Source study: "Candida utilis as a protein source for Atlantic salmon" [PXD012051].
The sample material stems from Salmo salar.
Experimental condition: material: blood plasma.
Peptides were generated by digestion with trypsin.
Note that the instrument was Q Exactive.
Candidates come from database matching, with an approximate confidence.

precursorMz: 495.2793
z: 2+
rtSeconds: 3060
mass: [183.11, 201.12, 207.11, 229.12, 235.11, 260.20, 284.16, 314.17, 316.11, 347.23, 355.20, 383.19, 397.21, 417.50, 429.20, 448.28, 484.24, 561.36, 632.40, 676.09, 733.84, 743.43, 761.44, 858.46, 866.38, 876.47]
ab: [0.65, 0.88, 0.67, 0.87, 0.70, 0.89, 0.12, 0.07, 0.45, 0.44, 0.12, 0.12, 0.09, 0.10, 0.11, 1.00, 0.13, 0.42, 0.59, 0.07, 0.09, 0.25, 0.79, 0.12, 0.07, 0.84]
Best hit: LDEAITSIK (very strong)
Theoretical neutral mass: 988.5441 Da
Precursor mass error: -0.0 ppm
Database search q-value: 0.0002
Observed mass: 988.544 Da
Marked peaks: 201.12 is a2; 229.12 is b2; 260.20 is y2; 314.17 is int. EAI; 316.11 is int. DEA; 347.23 is y3; 429.20 is b4; 448.28 is y4; 561.36 is y5; 632.40 is y6; 743.43 is y7-H2O; 761.44 is y7; 858.46 is y8-H2O; 876.47 is y8